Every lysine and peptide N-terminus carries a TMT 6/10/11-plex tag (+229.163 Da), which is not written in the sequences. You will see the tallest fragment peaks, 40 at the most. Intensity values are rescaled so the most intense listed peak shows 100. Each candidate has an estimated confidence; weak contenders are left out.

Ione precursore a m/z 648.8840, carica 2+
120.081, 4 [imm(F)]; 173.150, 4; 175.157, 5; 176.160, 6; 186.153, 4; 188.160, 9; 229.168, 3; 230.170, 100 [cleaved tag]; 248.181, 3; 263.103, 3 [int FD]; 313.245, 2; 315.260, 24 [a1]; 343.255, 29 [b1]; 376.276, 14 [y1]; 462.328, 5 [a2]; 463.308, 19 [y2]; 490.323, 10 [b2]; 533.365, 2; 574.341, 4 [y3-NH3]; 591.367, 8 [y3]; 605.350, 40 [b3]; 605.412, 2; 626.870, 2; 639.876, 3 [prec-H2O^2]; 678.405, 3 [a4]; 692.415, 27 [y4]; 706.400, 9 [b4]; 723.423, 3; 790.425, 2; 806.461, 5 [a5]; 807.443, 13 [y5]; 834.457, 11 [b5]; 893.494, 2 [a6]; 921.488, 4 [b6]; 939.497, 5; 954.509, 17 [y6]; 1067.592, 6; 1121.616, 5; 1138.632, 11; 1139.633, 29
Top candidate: LFDTQSK
Confidence in the match: very high
PTMs: only the fixed ones; Calculated monoisotopic mass: 1295.7491 Da; Error: +3.4 ppm; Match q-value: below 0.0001; Source protein: WD repeat domain phosphoinositide-interacting protein 4 (WDR45, Q9Y484); Protein's organism: Homo sapiens; Observed mass: 1295.753 Da; Stretches of unproven order: none

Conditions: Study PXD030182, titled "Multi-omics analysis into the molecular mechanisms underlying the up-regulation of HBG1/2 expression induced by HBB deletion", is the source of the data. The sample was obtained from Homo sapiens. Conditions of this sample: strain: HUDEP2; material: cells; mixed conditions: wild type and HBB knockout. Proteins were proteolysed with trypsin. Measured on LTQ Orbitrap (HCD).